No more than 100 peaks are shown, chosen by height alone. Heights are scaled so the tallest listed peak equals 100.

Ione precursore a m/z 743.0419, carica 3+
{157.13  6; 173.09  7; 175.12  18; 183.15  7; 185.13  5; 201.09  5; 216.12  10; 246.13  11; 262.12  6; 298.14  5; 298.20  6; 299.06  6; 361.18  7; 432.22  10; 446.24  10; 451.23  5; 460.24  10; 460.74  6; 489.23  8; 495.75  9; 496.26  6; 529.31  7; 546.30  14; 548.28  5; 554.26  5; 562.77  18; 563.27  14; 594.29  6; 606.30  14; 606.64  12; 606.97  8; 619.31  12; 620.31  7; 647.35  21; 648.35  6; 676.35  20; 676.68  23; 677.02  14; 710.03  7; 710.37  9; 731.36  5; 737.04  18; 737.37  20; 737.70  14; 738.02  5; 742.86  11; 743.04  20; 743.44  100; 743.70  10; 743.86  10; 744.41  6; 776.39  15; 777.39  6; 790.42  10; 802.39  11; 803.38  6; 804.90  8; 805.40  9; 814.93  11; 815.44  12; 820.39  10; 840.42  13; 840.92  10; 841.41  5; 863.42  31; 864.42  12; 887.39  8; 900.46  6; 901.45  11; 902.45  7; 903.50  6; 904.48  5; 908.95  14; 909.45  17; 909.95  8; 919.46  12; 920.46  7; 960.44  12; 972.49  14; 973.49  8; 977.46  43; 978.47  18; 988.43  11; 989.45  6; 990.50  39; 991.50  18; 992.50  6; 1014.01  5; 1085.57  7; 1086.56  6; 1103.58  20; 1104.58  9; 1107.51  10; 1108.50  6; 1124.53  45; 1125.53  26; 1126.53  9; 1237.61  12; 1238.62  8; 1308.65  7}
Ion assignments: y1 175.12, y3 361.18, y5 546.30, y6 647.35, y7 776.39, y8 863.42, y8 2+ 432.22, y9 977.46, y10 1124.53, y10 2+ 562.77, y11 1237.61, y12 1308.65, y15 2+ 804.90, y16 2+ 840.42, y17 2+ 908.95, y19 2+ 1014.01, y19 3+ 676.35, b2 201.09, b3 298.14, b5 548.28, b6 619.31, b8 820.39, b9 919.46, b9 2+ 460.24, b10 990.50, b10 2+ 495.75, b11 1103.58, y9-NH3 960.44, y10-NH3 1107.51, y10-NH3 2+ 554.26, b8-H2O 802.39, b8-NH3 803.38, b9-H2O 901.45, b9-H2O 2+ 451.23, b10-H2O 972.49, b11-H2O 1085.57, b11-NH3 1086.56, a2 173.09, parent-H2O 3+ 737.04, parent 3+ 743.04, internal AI-CO 157.13, internal AI 185.13, internal FN 262.12, internal AIFN 446.24, internal PIHASN 620.31, b9 2+ iso1 460.74, b10 2+ iso1 496.26, y10 2+ iso1 563.27, y19 3+ iso1 676.68, y19 3+ iso2 677.02, parent-H2O 3+ iso1 737.37, parent-H2O 3+ iso2 737.70, y7 iso1 777.39, y15 2+ iso1 805.40, y8 iso1 864.42, b9-H2O iso1 902.45, y17 2+ iso1 909.45, y17 2+ iso2 909.95, b9 iso1 920.46, b10-H2O iso1 973.49, y9 iso1 978.47, b10 iso1 991.50, b10 iso2 992.50, b11 iso1 1104.58, y10 iso1 1125.53, y10 iso2 1126.53, y11 iso1 1238.62
Peptide candidates:
1) EAPIHASNVAIFNSETGKADR 99%
Error: +0.4 ppm; Share of listed intensity explained: 71%; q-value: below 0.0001; Neutral mass: 2226.104 Da

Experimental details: Digestion: trypsin. The spectra come from Q Exactive HF-X, and fragmentation was by HCD.